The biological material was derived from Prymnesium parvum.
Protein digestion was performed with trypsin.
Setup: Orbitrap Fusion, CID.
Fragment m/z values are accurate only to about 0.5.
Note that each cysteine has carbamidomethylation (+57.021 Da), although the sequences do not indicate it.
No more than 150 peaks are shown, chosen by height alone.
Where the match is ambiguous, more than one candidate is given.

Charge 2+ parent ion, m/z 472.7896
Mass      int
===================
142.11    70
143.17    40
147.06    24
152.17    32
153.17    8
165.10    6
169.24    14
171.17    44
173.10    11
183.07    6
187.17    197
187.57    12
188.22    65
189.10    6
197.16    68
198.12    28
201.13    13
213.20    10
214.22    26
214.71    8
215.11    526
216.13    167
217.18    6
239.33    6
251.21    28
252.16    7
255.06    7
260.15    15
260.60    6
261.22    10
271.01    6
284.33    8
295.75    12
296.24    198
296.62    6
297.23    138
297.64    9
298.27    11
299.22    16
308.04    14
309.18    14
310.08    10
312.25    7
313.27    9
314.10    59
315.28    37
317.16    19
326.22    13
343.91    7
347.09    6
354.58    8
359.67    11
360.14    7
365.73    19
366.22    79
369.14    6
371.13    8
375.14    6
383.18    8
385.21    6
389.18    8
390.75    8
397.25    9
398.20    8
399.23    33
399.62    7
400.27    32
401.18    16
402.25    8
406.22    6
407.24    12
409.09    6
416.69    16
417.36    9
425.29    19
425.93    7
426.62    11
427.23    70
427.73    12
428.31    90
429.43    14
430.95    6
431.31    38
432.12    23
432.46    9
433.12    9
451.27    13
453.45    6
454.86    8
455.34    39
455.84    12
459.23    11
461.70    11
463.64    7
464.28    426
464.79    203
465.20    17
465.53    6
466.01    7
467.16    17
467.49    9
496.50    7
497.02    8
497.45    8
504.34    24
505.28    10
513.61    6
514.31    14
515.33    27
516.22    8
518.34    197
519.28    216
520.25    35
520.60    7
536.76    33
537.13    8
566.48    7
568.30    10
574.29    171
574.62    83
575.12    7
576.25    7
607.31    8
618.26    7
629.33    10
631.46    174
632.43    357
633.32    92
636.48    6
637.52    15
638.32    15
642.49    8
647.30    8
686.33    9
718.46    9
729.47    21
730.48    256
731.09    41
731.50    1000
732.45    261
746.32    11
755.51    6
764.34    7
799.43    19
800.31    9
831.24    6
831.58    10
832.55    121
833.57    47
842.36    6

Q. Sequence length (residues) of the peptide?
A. 9 residues in total.

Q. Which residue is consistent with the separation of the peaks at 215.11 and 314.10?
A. For a gap of 98.99, the match is valine (V), with residue mass 99.07.

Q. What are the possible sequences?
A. ITVLSNGLK
Match confidence: 99%
Lower-ranked matches: nothing close

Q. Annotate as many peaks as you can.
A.
m/z 147.06: y1
m/z 187.17: a2
m/z 197.16: b2-H2O
m/z 215.11: b2
m/z 296.24: b3-H2O
m/z 314.10: b3
m/z 427.23: b4
m/z 431.31: y4
m/z 464.28: p-H2O(2+)
m/z 518.34: y5
m/z 631.46: y6
m/z 730.48: y7